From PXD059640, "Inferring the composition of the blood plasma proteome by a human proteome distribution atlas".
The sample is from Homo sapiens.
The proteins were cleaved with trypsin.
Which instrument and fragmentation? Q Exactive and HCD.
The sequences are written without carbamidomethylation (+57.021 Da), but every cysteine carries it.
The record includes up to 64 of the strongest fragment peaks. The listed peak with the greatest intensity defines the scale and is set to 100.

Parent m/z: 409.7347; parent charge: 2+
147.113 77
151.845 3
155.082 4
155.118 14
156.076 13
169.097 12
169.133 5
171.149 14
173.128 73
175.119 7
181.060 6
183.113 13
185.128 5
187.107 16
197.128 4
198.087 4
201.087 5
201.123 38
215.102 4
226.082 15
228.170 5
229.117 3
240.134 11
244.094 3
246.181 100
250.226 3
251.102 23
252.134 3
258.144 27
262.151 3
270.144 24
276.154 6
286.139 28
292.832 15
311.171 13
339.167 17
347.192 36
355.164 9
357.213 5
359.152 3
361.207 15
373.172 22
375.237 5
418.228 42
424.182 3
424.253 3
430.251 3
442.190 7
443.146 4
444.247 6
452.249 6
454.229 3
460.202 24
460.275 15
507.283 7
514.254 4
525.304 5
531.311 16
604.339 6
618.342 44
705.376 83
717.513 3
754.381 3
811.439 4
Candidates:
  LSKVDEK (40%)
  LSKDEVK (20%)
Labelled peaks (first sequence): 147.113 = y1, 173.128 = a2, 183.113 = b2-H2O, 201.123 = b2, 258.144 = y2-H2O, 276.154 = y2, 373.172 = y3-H2O, 525.304 = b5-H2O, 618.342 = y5, 705.376 = y6